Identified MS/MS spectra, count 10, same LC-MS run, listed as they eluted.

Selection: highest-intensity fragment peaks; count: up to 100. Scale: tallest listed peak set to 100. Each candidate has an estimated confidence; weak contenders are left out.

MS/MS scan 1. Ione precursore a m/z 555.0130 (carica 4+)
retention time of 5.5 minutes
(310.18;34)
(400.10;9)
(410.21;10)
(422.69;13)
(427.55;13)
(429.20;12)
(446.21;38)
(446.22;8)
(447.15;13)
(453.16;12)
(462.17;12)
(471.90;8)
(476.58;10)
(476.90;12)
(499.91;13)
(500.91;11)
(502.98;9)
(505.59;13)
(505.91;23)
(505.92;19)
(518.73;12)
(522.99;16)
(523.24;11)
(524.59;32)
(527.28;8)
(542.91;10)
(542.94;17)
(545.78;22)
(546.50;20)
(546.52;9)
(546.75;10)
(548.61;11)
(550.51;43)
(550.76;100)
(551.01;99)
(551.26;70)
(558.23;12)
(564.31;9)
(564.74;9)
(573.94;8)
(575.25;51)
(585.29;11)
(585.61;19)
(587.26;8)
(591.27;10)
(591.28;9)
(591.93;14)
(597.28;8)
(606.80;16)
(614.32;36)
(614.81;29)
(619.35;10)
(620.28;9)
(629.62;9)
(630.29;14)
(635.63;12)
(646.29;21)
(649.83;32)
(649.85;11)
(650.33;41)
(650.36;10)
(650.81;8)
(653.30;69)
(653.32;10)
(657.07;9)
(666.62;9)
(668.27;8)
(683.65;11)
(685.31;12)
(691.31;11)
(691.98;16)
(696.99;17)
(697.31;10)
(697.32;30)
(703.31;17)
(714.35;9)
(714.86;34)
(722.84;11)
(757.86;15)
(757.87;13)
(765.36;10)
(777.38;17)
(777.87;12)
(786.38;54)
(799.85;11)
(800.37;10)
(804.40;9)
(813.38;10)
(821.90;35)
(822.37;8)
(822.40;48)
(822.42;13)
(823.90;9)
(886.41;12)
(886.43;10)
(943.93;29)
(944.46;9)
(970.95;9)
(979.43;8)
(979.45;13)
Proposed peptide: KMADEAGSEAHREGETRNTK (firm)
Observed mass: 2216.023 Da
Matched peaks: y_5++ 310.18, b_4 446.21, internal MADE 447.15, y_12+++ 476.58, y_19++++ 522.99, y_14+++ 524.59, y_9++ 545.78, prec-H2O++++ 550.51, prec-NH3++++ 550.76, prec-NH3++++ M+1 551.01, prec-NH3++++ M+2 551.26, b_5-NH3 558.23, b_5 575.25, y_16+++ 591.28, y_10++ 614.32, y_5 619.35, y_17+++ 629.62, b_6 646.29, y_11++ 649.83, y_11++ M+1 650.33, y_18+++ 653.30, b_7-H2O 685.31, y_19+++ 696.99, y_19+++ M+1 697.32, b_7 703.31, y_12++ 714.35, y_13++ 757.87, y_14-H2O++ 777.38, y_14-NH3++ 777.87, y_14++ 786.38, b_15++ 799.85, y_15-NH3++ 813.38, y_15++ 821.90, y_15++ M+1 822.40, y_16++ 886.41, y_17++ 943.93, y_18-NH3++ 970.95, y_18++ 979.45

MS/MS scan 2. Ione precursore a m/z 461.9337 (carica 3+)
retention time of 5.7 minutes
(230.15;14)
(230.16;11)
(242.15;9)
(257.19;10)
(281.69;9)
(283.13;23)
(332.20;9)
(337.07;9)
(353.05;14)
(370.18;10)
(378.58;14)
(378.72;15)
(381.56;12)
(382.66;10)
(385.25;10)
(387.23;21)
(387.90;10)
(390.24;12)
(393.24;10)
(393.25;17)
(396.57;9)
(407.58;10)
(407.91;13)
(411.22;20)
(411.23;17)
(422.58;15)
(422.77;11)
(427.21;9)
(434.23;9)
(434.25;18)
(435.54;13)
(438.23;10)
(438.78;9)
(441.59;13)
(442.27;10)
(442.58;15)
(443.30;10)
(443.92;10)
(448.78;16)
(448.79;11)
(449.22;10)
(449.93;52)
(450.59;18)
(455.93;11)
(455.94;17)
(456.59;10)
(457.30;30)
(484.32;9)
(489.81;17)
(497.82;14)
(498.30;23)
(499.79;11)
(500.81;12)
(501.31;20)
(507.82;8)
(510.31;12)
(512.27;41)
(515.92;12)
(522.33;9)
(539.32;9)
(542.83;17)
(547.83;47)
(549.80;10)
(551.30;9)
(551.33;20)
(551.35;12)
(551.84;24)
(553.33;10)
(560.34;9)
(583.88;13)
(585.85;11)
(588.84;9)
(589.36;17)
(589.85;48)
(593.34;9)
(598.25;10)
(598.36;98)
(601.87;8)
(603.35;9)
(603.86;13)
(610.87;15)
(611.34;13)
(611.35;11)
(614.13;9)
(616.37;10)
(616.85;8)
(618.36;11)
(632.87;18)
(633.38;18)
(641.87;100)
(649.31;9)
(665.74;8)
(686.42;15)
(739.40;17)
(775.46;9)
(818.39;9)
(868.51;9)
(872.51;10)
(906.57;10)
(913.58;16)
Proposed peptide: TSTVKKQVTKTY (firm)
Observed mass: 1382.779 Da
Matched peaks: y_2 283.13, b_7-NH3++ 378.72, b_7++ 387.23, y_3 411.23, y_7++ 434.25, prec-H2O+++ 455.93, y_8++ 498.30, y_4 512.27, y_9-NH3++ 539.32, b_10-NH3++ 542.83, y_9++ 547.83, b_10++ 551.33, y_10-H2O++ 589.36, b_11-NH3++ 593.34, y_10++ 598.36, b_11++ 601.87, y_5 611.34, y_11-H2O++ 632.87, y_11++ 641.87, y_6 739.40, b_8 872.51

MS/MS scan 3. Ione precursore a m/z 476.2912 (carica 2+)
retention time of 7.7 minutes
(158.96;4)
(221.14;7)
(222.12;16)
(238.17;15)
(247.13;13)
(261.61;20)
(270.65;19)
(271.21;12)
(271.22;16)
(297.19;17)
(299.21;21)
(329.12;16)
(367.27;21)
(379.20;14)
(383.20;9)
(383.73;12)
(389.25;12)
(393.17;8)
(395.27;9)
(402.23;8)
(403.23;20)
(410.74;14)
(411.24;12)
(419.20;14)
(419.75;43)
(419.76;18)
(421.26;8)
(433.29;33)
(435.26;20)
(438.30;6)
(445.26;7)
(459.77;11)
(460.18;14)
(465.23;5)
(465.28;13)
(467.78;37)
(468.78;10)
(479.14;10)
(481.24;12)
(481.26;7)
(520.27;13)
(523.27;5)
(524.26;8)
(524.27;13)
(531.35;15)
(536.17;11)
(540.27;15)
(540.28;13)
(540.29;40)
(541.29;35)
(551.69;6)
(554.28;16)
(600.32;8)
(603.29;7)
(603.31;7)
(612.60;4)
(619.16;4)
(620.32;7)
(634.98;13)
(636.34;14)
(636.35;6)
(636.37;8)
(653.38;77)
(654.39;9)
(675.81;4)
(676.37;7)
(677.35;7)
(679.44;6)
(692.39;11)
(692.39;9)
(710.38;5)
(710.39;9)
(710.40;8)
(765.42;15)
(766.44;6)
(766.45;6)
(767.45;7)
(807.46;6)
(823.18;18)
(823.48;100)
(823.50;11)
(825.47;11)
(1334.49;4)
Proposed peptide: KGIIHRDL (good); else KGLIHRDL (speculative)
Mass alone cannot separate the I and L versions.
Observed mass: 950.568 Da
Matched peaks (first sequence): y_2 247.13, y_4++ 270.65, a_3 271.21, b_3 299.21, y_6++ 383.73, b_4-NH3 395.27, b_7-NH3++ 402.23, y_3 403.23, b_7++ 410.74, internal GIIH 421.26, prec-NH3++ 467.78, y_4 540.29, y_5-NH3 636.35, y_5 653.38, y_6 766.45, y_7 823.48

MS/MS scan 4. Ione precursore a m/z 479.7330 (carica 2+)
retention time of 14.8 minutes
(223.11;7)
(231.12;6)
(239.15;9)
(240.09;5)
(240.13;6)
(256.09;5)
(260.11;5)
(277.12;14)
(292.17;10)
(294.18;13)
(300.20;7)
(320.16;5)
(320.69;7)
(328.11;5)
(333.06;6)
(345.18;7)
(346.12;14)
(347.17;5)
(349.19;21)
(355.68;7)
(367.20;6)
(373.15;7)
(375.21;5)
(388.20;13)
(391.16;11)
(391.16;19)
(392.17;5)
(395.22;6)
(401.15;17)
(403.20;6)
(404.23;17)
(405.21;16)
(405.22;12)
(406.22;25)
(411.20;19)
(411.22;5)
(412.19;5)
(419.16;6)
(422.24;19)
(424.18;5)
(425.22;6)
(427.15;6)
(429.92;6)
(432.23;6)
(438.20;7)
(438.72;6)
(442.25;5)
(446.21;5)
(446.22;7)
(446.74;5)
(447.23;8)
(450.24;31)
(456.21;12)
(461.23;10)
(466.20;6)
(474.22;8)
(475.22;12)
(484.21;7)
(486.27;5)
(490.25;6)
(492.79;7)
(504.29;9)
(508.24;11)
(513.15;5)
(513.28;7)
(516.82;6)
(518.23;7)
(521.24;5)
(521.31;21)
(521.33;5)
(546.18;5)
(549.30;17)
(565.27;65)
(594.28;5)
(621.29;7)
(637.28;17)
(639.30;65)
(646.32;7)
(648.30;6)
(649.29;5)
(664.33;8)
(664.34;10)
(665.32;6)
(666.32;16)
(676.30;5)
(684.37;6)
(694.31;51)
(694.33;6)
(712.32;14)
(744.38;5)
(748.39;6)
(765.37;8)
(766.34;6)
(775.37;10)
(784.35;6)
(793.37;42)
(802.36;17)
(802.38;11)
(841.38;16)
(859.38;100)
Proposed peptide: VGYKTDEF (firm)
Observed mass: 957.451 Da
Matched peaks: y_2-H2O 277.12, a_3 292.17, b_3 320.16, internal TDE-H2O 328.11, internal KTD 345.18, internal TDE 346.12, internal GYK 349.19, internal GYKT 450.24, internal KTDE 474.22, internal YKTD 508.24, a_5 521.31, b_5 549.30, y_5-H2O 621.29, y_5 639.30, b_6-H2O 646.32, b_6 664.33, a_7 765.37, b_7-H2O 775.37, y_6-H2O 784.35, b_7 793.37, y_6 802.36, y_7-H2O 841.38, y_7 859.38

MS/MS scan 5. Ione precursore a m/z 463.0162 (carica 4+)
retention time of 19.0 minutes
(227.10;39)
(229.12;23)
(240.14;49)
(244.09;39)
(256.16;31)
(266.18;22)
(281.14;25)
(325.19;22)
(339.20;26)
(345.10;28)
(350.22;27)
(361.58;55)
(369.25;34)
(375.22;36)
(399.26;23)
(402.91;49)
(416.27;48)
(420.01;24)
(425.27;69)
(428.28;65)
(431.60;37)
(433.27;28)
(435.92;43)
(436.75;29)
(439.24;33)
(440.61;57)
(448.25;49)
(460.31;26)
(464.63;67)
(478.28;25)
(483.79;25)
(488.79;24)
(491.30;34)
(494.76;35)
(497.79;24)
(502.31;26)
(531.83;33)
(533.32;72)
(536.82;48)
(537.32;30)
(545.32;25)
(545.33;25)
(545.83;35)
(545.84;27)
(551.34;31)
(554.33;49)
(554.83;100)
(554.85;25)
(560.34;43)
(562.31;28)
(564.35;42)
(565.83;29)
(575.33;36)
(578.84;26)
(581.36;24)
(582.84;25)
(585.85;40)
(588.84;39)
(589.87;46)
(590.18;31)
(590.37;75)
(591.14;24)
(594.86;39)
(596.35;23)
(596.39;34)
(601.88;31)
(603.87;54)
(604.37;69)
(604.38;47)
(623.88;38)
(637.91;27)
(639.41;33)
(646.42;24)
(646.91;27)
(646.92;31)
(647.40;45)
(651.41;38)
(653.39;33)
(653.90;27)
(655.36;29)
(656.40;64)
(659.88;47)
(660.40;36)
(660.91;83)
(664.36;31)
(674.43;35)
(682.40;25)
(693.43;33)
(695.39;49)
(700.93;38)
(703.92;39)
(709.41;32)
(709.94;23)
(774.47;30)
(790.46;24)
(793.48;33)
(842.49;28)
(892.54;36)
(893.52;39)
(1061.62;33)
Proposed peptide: LVHKDTVVKSVIVEPEG (good)
Observed mass: 1848.036 Da
Matched peaks: b_3 350.22, b_11+++ 402.91, b_12+++ 440.61, b_10-H2O++ 545.32, b_10++ 554.33, b_5-H2O 575.33, b_11-H2O++ 594.86, b_11++ 603.87, b_11++ M+1 604.37, b_12-H2O++ 651.41, b_12++ 660.40, b_13-H2O++ 700.93, b_13++ 709.94, b_14++ 774.47, b_8 892.54

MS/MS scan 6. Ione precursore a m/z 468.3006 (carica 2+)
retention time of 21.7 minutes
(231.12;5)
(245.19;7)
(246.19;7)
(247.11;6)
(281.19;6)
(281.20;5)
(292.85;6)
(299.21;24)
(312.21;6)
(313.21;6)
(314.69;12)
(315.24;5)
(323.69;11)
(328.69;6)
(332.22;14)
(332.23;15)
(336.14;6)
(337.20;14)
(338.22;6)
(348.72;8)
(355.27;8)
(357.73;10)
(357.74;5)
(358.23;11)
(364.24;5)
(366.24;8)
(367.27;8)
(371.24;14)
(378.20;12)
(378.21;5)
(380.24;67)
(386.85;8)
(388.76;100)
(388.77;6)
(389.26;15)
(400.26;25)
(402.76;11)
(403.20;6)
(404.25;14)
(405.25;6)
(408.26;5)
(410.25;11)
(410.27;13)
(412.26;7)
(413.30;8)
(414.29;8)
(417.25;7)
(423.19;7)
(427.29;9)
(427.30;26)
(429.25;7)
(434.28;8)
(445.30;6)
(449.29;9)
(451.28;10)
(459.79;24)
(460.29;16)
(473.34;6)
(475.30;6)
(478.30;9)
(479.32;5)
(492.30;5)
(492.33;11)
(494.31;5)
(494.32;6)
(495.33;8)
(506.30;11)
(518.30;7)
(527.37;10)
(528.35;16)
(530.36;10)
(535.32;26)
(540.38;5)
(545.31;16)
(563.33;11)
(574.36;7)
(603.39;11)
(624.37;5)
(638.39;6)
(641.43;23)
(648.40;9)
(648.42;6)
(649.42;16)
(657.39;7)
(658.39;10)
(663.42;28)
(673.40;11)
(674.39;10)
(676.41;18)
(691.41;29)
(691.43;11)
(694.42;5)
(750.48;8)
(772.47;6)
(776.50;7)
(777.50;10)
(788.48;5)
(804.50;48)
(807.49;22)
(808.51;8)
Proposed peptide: KGLKTYLI (firm)
Observed mass: 934.587 Da
Matched peaks: y_2 245.19, b_3-H2O 281.19, b_3 299.21, internal TYL 378.20, internal GLKT 400.26, b_7++ 402.76, y_7++ 404.25, y_3 408.26, b_4-NH3 410.27, b_4 427.30, prec-NH3++ 459.79, internal LKTY 506.30, b_5 528.35, a_6 663.42, b_6-H2O 673.40, b_6-NH3 674.39, b_6 691.41, y_6 750.48, a_7 776.50, b_7 804.50, y_7 807.49

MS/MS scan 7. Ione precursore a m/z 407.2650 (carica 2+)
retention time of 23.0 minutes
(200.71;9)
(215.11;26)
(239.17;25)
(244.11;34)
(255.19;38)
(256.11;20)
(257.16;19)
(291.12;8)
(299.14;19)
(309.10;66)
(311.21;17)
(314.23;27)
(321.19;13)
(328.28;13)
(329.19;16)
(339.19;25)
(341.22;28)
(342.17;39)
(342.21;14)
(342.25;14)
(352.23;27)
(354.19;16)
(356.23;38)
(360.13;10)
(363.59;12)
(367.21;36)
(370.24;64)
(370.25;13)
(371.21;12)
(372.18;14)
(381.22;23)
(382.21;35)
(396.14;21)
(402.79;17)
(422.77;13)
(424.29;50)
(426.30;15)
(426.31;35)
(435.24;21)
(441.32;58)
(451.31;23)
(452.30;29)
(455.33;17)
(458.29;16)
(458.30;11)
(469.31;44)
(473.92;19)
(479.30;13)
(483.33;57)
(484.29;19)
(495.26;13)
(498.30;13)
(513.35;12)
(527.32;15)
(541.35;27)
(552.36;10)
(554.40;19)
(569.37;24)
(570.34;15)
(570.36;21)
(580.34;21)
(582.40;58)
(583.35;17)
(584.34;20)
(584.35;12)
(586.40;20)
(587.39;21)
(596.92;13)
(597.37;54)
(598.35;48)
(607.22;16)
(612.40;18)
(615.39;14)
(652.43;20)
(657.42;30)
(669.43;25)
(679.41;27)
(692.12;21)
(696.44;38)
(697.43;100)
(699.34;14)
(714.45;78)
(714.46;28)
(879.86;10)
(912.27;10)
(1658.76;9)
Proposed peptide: VGAKILNV (firm)
Observed mass: 812.515 Da
Matched peaks: internal ILN 341.22, b_4 356.23, internal GAKI 370.24, internal AKIL 426.31, a_5 441.32, b_5-H2O 451.31, y_4 458.30, b_5 469.31, a_6 554.40, y_5-NH3 569.37, b_6 582.40, y_5 586.40, y_6 657.42, b_7-NH3 679.41, b_7 696.44, y_7-NH3 697.43, y_7 714.45

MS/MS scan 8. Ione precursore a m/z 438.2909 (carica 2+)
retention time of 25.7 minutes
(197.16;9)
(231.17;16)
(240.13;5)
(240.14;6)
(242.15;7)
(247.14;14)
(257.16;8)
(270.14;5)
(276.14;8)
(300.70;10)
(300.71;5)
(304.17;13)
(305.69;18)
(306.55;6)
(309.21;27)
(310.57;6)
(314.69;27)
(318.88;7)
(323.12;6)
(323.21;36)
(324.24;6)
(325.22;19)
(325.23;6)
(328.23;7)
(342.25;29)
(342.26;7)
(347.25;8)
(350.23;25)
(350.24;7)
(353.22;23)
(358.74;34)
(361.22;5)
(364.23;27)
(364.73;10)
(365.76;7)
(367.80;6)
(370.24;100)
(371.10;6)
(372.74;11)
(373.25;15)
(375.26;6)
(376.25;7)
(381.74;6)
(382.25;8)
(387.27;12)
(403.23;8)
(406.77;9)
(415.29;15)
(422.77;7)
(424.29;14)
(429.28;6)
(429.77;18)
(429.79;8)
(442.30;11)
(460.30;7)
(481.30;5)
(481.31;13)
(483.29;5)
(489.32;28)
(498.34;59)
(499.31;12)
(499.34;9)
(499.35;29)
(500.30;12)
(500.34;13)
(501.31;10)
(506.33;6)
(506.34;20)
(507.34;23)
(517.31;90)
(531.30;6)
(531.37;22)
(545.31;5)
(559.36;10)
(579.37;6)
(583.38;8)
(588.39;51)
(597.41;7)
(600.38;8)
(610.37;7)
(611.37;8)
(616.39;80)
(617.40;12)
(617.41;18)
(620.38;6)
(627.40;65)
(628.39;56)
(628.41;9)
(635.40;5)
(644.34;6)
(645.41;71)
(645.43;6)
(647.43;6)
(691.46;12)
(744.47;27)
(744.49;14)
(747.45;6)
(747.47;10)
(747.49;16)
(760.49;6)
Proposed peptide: KGAIKFVL (firm)
Observed mass: 874.567 Da
Matched peaks: y_2 231.17, b_3-NH3 240.13, b_3 257.16, b_6-NH3++ 314.69, b_6++ 323.21, a_4 342.25, b_4-NH3 353.22, b_7-NH3++ 364.23, b_4 370.24, b_7++ 372.74, prec-H2O++ 429.28, prec-NH3++ 429.77, internal AIKF 460.30, b_5-NH3 481.31, b_5 498.34, y_4 506.34, a_6 617.41, b_6-H2O 627.40, b_6-NH3 628.39, b_6 645.41, b_7 744.47, y_7 747.47

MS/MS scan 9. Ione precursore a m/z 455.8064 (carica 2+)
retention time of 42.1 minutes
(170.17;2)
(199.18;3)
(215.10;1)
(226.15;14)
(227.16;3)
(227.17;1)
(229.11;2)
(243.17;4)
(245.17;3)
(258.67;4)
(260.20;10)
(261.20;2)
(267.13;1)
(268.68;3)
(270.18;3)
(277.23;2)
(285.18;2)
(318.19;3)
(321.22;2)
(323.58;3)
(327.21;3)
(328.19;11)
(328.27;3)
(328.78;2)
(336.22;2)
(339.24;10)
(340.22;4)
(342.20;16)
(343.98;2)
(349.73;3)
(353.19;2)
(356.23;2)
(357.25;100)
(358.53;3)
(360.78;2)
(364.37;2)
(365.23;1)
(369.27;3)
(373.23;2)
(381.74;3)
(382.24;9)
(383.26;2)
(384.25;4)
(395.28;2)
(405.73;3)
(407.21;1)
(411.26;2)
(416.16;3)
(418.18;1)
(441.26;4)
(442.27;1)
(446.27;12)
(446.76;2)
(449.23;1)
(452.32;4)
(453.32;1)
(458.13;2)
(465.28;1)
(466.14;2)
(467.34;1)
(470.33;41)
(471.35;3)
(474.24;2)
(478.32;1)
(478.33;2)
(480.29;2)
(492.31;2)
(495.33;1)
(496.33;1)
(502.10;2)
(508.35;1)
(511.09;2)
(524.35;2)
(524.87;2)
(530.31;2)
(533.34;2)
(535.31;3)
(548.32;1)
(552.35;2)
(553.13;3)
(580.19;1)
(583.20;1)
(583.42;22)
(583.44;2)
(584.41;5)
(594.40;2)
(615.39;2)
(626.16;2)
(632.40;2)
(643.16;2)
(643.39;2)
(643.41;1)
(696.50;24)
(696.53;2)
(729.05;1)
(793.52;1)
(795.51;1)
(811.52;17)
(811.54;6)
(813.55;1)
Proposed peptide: VDLLLPKL (good)
Observed mass: 909.598 Da
Matched peaks: b_2 215.10, internal PK 226.15, y_4-NH3++ 227.16, y_2-NH3 243.17, y_2 260.20, b_3 328.19, y_3-H2O 339.24, y_3-NH3 340.22, internal DLL 342.20, y_3 357.25, b_7-NH3++ 381.74, b_4 441.26, y_4-H2O 452.32, y_4 470.33, y_5 583.42, y_6 696.50, y_7-H2O 793.52, y_7 811.52

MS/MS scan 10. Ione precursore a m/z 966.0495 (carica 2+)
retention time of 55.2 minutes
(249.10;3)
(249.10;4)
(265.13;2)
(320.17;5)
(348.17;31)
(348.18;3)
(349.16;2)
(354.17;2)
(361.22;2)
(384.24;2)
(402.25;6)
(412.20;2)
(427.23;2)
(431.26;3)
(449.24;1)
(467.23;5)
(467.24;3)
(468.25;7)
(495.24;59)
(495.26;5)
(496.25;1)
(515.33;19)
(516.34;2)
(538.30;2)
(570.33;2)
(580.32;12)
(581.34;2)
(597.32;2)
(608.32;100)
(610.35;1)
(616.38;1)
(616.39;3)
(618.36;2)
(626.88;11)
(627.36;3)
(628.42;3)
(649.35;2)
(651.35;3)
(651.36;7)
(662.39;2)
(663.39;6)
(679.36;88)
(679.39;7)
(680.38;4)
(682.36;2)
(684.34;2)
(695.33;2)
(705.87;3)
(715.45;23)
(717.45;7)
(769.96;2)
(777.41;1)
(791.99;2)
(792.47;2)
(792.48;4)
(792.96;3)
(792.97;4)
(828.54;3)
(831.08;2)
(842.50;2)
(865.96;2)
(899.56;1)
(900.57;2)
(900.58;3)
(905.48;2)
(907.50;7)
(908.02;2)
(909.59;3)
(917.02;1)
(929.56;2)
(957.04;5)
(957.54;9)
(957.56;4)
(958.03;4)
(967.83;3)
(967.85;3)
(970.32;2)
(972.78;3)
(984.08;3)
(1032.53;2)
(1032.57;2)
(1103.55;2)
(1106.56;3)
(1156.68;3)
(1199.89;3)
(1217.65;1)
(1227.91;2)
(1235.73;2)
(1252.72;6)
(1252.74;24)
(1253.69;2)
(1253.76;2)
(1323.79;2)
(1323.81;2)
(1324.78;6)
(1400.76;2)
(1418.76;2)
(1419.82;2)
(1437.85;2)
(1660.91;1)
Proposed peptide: [Gln->pyro-Glu]-QHVFLAPQQALSLLQRV (firm)
Observed mass: 1930.084 Da
Matched peaks: b_2 249.10, a_3 320.17, b_3 348.17, y_3-H2O 384.24, y_3 402.25, internal VFLA 431.26, a_4 467.24, b_4 495.24, y_4 515.33, internal PQQAL 538.30, a_5 580.32, b_5 608.32, y_11-NH3++ 618.36, y_11++ 626.88, y_5 628.42, a_6 651.36, y_12++ 662.39, b_6 679.36, y_6 715.45, y_14++ 792.47, y_7 828.54, y_8 899.56, b_16++ 907.50, prec-H2O++ 957.04, prec-NH3++ 957.54, b_9 1032.53, b_10 1103.55, y_11-NH3 1235.73, y_11 1252.74, y_12 1323.79, y_13-NH3 1419.82

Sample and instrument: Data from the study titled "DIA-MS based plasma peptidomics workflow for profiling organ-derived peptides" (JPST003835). Sample source (organism): Mus musculus. Conditions of this sample: material: plasma; extract: endogenous peptide extract. Take into account that no protease digestion was applied to these peptides. Measured on timsTOF HT.